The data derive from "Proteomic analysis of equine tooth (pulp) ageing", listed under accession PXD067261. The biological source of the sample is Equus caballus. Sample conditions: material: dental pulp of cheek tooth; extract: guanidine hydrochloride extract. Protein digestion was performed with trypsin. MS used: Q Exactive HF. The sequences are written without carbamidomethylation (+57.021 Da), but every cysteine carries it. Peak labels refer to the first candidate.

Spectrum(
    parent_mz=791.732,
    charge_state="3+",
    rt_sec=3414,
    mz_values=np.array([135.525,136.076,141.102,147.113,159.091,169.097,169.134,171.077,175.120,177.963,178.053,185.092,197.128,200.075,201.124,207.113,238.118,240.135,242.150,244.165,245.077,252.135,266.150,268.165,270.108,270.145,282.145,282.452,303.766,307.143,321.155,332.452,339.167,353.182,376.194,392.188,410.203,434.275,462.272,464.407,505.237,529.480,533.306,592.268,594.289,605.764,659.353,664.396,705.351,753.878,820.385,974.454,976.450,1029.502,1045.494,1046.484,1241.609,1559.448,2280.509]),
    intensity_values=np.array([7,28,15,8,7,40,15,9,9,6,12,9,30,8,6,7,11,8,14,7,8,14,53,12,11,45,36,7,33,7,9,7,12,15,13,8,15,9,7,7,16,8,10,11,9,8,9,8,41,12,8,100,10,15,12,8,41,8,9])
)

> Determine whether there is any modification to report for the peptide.
Yes, the peptide carries acetylation on the N-terminus.

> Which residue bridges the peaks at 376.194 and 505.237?
Delta = 129.043; match: glutamate (E) (residue mass 129.043).

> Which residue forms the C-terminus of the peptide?
Arginine, i.e. R.

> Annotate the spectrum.
* 175.12 = y1 +R
* 376.19 = y4 +GGS
* 505.24 = y5 +E
* 592.27 = y6 +S
* 705.35 = y7 +L
* 820.39 = y8 +D
* 974.45 = y10 +PG
* 1045.49 = y11 +A
* 1241.61 = y13 +PV
* 753.88 = y16++ +PPA
* 185.09 = b2 +(+42.01)-AA
* 282.15 = b3 +P
* 353.18 = b4 +A
* 594.29 = b7-H2O
* 240.14 = internal-APA
* 252.14 = internal-PAT-H2O
* 266.15 = internal-APP
* 268.17 = internal-APV
* 270.11 = internal-PGD
* 270.15 = internal-PAT
* 462.27 = internal-PPAPV
* 533.31 = internal-PPAPVA

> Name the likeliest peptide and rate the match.
(+42.01)-AAPATSAPSAPPAPVAPGDLSEGGSR, confident, 99%

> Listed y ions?
y1, y4, y5, y6, y7, y8, y10, y11, y13 and y16.

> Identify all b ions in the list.
b2, b3 and b4.

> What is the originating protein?
Thymidine phosphorylase (TYMP, A0A9L0T2D6), residues 2 to 27.

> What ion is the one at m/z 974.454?
Assignment for m/z 974.454: y10, i.e. the last 10 residues (PGDLSEGGSR), charge 1+.